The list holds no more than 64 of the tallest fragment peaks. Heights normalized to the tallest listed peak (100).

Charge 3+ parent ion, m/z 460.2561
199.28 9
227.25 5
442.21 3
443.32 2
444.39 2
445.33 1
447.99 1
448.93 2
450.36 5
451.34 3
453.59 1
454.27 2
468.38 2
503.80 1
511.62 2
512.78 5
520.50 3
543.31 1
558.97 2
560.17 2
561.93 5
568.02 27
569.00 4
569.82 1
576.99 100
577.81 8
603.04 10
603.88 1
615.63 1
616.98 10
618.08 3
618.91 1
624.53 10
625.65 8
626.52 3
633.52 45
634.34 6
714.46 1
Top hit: IILDLISESPIK with a calcium ion in place of two protons (+37.947 Da); the site is not settled
Certainty: 40%
Lower-ranked matches: n/a
Neutral mass: 1377.746 Da
Peaks accounted for: [(520.50, "y9(2+)"), (576.99, "y10(2+)"), (633.52, "y11(2+)"), (227.25, "b2"), (616.98, "b11(2+)"), (568.02, "y10-H2O(2+)"), (624.53, "y11-H2O(2+)"), (199.28, "a2")]

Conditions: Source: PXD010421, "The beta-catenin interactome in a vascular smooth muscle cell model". In terms of species, the sample is from Rattus norvegicus. For digestion, trypsin was used. The instrument in this experiment was LTQ Orbitrap Elite; ions were fragmented by CID. MS2 resolution: low (0.5 m/z tolerance).